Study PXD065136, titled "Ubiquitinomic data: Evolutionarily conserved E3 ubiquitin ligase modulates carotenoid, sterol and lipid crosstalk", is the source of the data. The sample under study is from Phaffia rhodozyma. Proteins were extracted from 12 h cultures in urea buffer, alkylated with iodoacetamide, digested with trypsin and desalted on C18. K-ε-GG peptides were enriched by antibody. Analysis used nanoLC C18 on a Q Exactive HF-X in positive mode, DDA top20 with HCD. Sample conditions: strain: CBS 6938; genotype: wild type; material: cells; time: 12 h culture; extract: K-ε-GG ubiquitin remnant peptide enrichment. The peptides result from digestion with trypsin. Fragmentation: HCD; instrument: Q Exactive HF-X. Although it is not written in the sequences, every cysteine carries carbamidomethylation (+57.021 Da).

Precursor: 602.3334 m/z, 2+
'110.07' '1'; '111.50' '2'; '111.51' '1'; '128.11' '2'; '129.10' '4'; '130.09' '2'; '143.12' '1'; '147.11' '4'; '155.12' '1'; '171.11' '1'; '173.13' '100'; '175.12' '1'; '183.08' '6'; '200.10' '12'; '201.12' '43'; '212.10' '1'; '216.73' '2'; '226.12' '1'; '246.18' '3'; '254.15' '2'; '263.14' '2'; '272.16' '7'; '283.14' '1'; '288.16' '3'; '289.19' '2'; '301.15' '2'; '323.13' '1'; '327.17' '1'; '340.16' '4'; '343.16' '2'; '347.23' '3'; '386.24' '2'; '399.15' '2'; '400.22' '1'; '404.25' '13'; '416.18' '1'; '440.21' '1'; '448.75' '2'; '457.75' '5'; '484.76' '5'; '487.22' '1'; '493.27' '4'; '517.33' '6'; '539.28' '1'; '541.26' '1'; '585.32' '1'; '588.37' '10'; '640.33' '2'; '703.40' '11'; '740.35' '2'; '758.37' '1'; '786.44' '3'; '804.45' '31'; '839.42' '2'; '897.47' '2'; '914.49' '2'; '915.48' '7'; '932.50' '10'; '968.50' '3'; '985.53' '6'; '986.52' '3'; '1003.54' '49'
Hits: {"TVAQTDALGTVK": "very high"}
Molecular formula: C51H90N14O19
Precursor error: +1.3 ppm
Explained intensity: 86%
Bond coverage: 10 of 11
Protein match: Gmc oxidoreductase (A0A0F7SVI0)
Residues: 479-490
Taxon: Phaffia rhodozyma
Observed mass: 1202.652 Da
Residues whose order the peaks leave open: T1-V2
Peaks accounted for: 129.10 y1-H2O; 130.09 y1-NH3; 143.12 int VA-CO; 147.11 y1; 171.11 int VA; 173.13 a2; 200.10 int AQ; 201.12 b2; 246.18 y2; 254.15 b3-H2O; 272.16 b3; 283.14 int AQT-H2O; 301.15 int AQT; 347.23 y3; 386.24 y4-H2O; 400.22 b4; 404.25 y4; 416.18 int AQTD; 457.75 y9-H2O 2+; 493.27 y10-H2O 2+; 517.33 y5; 588.37 y6; 703.40 y7; 786.44 y8-H2O; 804.45 y8; 839.42 b9-H2O; 914.49 y9-H2O; 915.48 y9-NH3; 932.50 y9; 985.53 y10-H2O; 986.52 y10-NH3; 1003.54 y10